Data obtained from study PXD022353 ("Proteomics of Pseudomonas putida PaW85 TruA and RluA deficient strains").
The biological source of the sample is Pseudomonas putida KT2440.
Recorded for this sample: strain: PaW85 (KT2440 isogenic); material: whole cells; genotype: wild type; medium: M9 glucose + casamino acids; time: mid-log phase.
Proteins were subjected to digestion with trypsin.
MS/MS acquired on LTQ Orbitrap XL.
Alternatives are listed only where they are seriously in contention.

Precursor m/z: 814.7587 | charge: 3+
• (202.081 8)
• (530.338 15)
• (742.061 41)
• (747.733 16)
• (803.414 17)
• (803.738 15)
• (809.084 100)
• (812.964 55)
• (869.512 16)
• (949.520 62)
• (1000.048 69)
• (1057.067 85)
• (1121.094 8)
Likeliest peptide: SNQNTC(+57.02)INQRPLVSKGDKVQR (0.90)
Formula: C99H172N36O34S
Error: -0.6 ppm
Explained intensity: 86%
Bonds covered: 7 of 20
From protein: DNA-directed RNA polymerase subunit beta (rpoB, Q88QP2)
Residues: 764-784
Taxon: Pseudomonas putida
Measured neutral mass: 2441.254 Da
Interpreted peaks: 202.081 (b2), 530.338 (y4), 747.733 (y19^3+), 809.084 (prec-17^3+), 812.964 (y14^2+), 869.512 (y15^2+), 949.520 (y16^2+), 1000.048 (y17^2+), 1057.067 (y18^2+), 1121.094 (y19^2+)